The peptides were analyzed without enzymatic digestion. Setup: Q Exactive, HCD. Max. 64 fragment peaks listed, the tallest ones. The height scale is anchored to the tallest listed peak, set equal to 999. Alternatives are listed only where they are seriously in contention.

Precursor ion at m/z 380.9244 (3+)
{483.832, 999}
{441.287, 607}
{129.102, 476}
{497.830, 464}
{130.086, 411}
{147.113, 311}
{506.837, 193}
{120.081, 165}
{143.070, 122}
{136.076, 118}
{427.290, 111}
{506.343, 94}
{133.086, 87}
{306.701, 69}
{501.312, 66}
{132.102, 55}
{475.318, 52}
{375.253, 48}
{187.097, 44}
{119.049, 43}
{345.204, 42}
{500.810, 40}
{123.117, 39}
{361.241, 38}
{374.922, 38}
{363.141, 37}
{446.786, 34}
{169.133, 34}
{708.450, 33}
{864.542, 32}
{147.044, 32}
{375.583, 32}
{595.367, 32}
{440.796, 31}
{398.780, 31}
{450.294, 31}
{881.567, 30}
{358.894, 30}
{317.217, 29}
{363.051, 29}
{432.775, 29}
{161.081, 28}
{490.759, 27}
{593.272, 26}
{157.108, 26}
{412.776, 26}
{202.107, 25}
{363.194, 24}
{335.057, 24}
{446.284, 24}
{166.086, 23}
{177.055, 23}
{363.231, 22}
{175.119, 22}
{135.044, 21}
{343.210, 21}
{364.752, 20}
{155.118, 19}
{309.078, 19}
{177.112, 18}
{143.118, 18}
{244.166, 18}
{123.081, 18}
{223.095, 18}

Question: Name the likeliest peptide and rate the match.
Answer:
- RVSLRLVGLK: confident

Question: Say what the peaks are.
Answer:
120.081: b2-NH3++
129.102: y1-H2O
130.086: y1-NH3
147.113: y1
306.701: b5++
317.217: y3
343.210: b3
374.922: p-H2O+++
375.253: p-H2O+++ 13C
412.776: b7++
432.775: b8-NH3++
441.287: b8++
497.830: b9++
595.367: b5-NH3
708.450: b6-NH3
864.542: b8-NH3
881.567: b8

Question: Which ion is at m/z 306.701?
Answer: The ion b5++ accounts for m/z 306.701: the first 5 residues (RVSLR), charge 2+.

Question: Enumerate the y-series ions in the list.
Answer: y1 and y3.

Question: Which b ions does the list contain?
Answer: b3, b5, b7, b8 and b9.

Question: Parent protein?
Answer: Fatty acid synthase (FASN, P49327), residues 1383 to 1392.